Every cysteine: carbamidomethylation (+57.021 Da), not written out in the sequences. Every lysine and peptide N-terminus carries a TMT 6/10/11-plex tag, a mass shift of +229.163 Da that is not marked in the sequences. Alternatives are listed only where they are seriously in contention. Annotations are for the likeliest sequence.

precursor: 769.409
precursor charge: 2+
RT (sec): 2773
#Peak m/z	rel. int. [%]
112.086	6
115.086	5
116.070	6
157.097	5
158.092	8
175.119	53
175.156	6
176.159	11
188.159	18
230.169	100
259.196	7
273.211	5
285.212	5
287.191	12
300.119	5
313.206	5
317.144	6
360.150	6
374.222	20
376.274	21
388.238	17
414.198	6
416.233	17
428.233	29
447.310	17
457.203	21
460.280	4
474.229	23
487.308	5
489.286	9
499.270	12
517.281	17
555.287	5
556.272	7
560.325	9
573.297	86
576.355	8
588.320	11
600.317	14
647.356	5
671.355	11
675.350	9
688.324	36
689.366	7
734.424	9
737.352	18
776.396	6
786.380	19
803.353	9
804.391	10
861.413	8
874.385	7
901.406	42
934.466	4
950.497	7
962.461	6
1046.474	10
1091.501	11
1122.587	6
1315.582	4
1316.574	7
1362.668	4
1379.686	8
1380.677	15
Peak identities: 230.169: whole tag | 259.196: a1 | 287.191: b1 | 376.274: y1 | 388.238: a2 | 416.233: b2 | 447.310: y2 | 489.286: a3 | 499.270: b3-H2O | 517.281: b3 | 560.325: a4 | 576.355: y3 | 588.320: b4 | 647.356: a5 | 675.350: b5 | 734.424: y5 | 776.396: a6 | 786.380: b6-H2O | 804.391: b6 | 861.413: b7 | 934.466: a8 | 950.497: y7 | 962.461: b8 | 1091.501: b9 | 1122.587: y9
Best candidate: GETASEGTEAK (firm)
PTMs: only the fixed ones | Monoisotopic mass: 1536.8037 Da | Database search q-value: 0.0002 | Protein's organism: Homo sapiens | Residues the ladder does not order: none

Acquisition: The sample was taken from Homo sapiens. Experimental condition: strain: KKU-213; material: biliary tract cancer cells; extract: whole proteome. Digestion enzyme: trypsin. Instrument used: Q Exactive.